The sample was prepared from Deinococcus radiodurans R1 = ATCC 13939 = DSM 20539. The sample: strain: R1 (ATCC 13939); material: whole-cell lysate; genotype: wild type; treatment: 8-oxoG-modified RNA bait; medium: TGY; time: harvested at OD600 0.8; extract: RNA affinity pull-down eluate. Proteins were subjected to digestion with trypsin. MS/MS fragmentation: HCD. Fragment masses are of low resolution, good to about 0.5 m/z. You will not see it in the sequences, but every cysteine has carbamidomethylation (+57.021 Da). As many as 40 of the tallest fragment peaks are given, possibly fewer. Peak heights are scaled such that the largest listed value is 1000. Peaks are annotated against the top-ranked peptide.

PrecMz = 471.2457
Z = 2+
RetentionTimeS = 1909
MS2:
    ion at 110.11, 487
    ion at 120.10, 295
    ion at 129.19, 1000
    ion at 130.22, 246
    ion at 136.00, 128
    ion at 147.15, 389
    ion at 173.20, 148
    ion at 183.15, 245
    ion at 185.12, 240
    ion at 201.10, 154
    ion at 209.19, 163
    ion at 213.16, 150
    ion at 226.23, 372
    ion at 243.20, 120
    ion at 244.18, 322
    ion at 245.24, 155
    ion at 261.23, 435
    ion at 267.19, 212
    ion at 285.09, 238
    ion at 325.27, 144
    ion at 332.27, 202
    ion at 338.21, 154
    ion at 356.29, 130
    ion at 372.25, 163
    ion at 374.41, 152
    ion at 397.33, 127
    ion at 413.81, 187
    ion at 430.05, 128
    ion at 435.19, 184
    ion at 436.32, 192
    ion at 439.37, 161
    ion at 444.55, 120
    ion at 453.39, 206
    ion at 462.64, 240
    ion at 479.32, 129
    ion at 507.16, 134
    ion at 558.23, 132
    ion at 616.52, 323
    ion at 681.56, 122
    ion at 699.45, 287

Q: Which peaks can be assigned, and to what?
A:
* 147.15 = y1 +K
* 261.23 = y2 +N
* 332.27 = y3 +A
* 479.32 = y4 +F
* 616.52 = y5 +H
* 413.81 = y7²⁺ +PI
* 213.16 = b2 +DP
* 681.56 = b6
* 129.19 = y1-H2O
* 243.20 = y2-H2O
* 244.18 = y2-NH3
* 185.12 = a2
* 462.64 = p-H2O²⁺
* 110.11 = immonium H
* 120.10 = immonium F

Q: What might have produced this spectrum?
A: DPIHFANK
Match confidence: 99%
Lower-ranked matches: none

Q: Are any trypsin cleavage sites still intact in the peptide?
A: No.

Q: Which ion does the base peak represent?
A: You are looking at y1-H2O at m/z 129.19, which corresponds to the last residue (K), charge 1+ after loss of water.

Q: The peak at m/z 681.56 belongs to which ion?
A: The peak at m/z 681.56 is b6: the first 6 residues (DPIHFA), charge 1+.